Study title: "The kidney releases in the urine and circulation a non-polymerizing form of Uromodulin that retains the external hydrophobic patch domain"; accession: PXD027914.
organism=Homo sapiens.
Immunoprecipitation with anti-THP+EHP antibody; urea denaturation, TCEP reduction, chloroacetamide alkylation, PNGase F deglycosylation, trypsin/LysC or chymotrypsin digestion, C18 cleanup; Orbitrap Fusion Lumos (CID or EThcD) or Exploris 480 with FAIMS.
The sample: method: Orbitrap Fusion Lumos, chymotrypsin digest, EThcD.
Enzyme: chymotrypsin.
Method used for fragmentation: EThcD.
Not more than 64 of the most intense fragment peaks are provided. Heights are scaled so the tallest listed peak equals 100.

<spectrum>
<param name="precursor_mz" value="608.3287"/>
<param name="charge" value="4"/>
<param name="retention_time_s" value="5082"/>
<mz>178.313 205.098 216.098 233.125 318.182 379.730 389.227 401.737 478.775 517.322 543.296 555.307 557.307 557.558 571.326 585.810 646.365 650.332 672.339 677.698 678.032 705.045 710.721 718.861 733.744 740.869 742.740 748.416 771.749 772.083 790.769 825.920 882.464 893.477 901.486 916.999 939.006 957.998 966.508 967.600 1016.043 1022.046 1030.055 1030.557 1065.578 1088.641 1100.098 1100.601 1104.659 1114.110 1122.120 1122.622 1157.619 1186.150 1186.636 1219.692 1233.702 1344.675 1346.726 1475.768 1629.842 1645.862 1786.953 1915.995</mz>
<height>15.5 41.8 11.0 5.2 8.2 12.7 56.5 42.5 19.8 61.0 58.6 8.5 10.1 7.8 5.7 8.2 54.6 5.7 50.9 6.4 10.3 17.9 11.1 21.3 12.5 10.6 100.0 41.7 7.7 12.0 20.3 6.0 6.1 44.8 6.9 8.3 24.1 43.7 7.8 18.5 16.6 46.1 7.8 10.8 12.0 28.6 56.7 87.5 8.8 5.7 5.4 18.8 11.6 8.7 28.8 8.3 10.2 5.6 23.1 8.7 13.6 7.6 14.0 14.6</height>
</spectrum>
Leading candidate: TNRKERGPEEEHLGILGPVIW (almost certain)
Formula: C108H172N32O32; Matched intensity: 84%; Cleavages seen: 17 of 20; Protein's organism: Homo sapiens; Neutral mass: 2429.286 Da; Order taken from the database: G7-P8, L13-G14, G17-P18
Fragment ions:
205.098 y1 +W
318.182 y2 +I
571.326 y5 +GPV
967.600 y9
1104.659 y10 +H
1233.702 y11 +E
1645.862 y15
901.486 y16(2+) +R
1030.055 y18(2+) +KE
555.307 z5
1088.641 z10
1346.726 z12 +EE
1475.768 z13 +E
1629.842 z15 +GP
893.477 z16(2+) +R
957.998 z17(2+) +E
1022.046 z18(2+) +K
1100.098 z19(2+) +R
771.749 z20(3+) +N
216.098 b2 +TN
705.045 b19(3+)
742.740 b20(3+) +I
233.125 c2 +TN
389.227 c3 +R
517.322 c4 +K
646.365 c5 +E
401.737 c6(2+) +R
478.775 c8(2+) +GP
543.296 c9(2+) +E
672.339 c11(2+) +EE
740.869 c12(2+) +H
825.920 c14(2+) +LG
882.464 c15(2+) +I
939.006 c16(2+) +L
1016.043 c18(2+) +GP
677.698 c18(3+)
1065.578 c19(2+) +V
710.721 c19(3+)
1122.120 c20(2+) +I
748.416 c20(3+)
1786.953 z16+1
1915.995 z17+1
678.032 c18(3+)+i
772.083 z20(3+)+i
1030.557 y18(2+)+i
1100.601 z19(2+)+i